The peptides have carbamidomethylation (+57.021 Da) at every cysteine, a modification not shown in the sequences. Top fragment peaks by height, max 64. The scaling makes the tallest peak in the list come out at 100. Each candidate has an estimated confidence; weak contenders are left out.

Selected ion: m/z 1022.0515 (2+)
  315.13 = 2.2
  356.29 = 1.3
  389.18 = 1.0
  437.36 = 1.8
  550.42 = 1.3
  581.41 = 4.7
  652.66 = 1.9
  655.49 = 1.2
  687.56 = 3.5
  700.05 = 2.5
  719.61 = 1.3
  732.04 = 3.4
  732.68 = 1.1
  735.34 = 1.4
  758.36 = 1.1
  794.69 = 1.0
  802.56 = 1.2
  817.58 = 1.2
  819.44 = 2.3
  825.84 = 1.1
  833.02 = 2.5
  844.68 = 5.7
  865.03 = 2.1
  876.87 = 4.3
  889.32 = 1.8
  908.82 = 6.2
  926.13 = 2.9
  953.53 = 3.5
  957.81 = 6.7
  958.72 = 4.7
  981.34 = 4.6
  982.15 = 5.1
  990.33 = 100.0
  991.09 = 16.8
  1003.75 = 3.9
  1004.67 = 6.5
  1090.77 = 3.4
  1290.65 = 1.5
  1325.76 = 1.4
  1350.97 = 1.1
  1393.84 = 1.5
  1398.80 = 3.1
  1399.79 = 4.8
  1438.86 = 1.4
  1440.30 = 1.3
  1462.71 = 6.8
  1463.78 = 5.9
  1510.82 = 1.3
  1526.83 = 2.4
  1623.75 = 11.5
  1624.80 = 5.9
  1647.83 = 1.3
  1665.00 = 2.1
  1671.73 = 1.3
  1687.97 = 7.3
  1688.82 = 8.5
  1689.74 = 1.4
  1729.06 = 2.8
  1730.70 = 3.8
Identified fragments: y3 = 315.13, y9 = 953.53, y14 = 1462.71, y14++ = 732.04, y16 = 1687.97, y16++ = 844.68, y17++ = 908.82, b5 = 581.41, b10 = 1090.77, b16 = 1729.06, b16++ = 865.03, y14 M+1 = 1463.78, y16 M+1 = 1688.82
Top hit: KVKPQPPLSDAYLSGM[Oxidation]PAK 90%
Formula: C92H151N23O27S; Bond coverage: 5 of 18; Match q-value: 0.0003; Organism: Homo sapiens; Residues whose order the peaks leave open: K1-V2, P4-Q5, P6-D10, A11-M16, P17-K19

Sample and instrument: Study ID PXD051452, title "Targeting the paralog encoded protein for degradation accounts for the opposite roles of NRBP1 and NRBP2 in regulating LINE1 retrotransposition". Origin (species): Homo sapiens. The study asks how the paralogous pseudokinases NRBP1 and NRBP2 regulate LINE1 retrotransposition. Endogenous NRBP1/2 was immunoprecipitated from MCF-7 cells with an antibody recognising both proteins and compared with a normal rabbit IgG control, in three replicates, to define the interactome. The sample: strain: MCF-7; material: cells; extract: immunoprecipitate, in-gel trypsin digest. Proteolysis: trypsin. Low-resolution MS/MS; allow 0.5 m/z on fragment masses.